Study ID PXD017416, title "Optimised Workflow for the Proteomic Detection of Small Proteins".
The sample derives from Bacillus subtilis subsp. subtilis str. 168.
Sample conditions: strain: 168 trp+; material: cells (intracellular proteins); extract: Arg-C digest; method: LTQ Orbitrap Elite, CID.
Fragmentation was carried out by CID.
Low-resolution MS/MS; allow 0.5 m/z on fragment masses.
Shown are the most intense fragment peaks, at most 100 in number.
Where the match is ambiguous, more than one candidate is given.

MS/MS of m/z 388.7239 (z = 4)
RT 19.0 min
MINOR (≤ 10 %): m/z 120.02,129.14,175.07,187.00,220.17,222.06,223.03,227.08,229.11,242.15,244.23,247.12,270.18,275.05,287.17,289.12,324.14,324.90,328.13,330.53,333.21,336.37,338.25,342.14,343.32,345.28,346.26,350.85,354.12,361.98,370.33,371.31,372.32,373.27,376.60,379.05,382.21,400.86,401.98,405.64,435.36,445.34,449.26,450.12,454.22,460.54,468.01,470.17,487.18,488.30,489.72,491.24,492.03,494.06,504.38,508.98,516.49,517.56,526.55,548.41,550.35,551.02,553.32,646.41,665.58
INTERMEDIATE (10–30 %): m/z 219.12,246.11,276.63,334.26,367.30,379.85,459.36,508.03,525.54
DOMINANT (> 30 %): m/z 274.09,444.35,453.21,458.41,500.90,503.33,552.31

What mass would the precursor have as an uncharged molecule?
Take the m/z, subtract 1.00728, multiply what remains by 4, and you get 1550.866 Da.

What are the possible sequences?
LKESKSTIIVDYR (firm)

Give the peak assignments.
b9++ (500.90), b8++ (444.35), b4 (458.41), y4 (552.31), y3 (453.21), b10+++ (367.30), y4++ (276.63), b9+++ (334.26), b4 isotope (459.36), y5++ (333.21), b7-H2O++ (379.05), y2 (338.25), b10++ (550.35), y1 (175.07), y4 isotope (553.32), b3 (371.31), y3 isotope (454.22), b2 (242.15)

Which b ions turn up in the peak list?
b2, b3, b4, b8, b9 and b10.

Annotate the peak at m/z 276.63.
m/z: 276.63 | Ion: y4++ | Description: the last 4 residues (VDYR), charge 2+

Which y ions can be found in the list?
y1, y2, y3, y4 and y5.

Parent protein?
Large ribosomal subunit protein uL10 (rplJ, P42923), residues 19 to 31.